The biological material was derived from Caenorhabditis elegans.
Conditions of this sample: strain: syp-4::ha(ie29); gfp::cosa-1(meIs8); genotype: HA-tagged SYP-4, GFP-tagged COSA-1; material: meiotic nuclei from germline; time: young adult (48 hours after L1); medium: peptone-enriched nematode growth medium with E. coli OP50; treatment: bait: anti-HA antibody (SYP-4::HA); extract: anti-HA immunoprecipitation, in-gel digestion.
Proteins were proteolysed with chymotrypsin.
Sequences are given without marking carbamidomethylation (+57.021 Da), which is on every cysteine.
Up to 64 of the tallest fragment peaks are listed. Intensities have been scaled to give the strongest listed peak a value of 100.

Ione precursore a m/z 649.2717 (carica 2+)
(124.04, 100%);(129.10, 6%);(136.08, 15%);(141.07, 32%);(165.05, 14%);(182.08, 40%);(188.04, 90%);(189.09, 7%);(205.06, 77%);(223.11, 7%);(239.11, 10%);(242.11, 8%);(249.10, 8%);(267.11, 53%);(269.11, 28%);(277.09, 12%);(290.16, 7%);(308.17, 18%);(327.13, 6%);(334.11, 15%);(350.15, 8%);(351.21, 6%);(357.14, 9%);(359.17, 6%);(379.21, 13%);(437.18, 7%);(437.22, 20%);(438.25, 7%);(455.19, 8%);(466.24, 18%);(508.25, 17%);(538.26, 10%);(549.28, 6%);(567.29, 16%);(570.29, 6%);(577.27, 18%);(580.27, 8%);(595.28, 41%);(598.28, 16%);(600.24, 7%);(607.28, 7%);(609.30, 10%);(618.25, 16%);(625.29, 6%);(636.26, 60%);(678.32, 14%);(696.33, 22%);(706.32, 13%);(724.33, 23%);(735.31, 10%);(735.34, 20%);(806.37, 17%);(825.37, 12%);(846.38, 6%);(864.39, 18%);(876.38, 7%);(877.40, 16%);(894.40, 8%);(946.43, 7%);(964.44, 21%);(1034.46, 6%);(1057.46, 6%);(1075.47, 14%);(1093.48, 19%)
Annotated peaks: 182.08 (y(1)); 269.11 (y(2)); 636.26 (y(5)); 806.37 (y(7)); 877.40 (y(8)); 964.44 (y(9)); 1093.48 (y(10)); 205.06 (b(2)); 334.11 (b(3)); 618.25 (y(5)-18); 946.43 (y(9)-18); 1075.47 (y(10)-18); 141.07 (b(2)-64); 357.14 (b(4)-64); 598.28 (b(7)-64); 735.34 (b(8)-64); 864.39 (b(9)-64); 308.17 (int. GIH); 379.21 (int. AGIH); 437.22 (int. GIHE); 455.19 (int. HETS); 136.08 (Imm-Y)
Rank 1: GM(+15.99)ESAGIHETSY
Assignment confidence: secure
Modified residues: oxidation on M2 | Chemical formula: C53H80N14O22S | Error: -0.3 ppm | Cleavages seen: 7 of 11 | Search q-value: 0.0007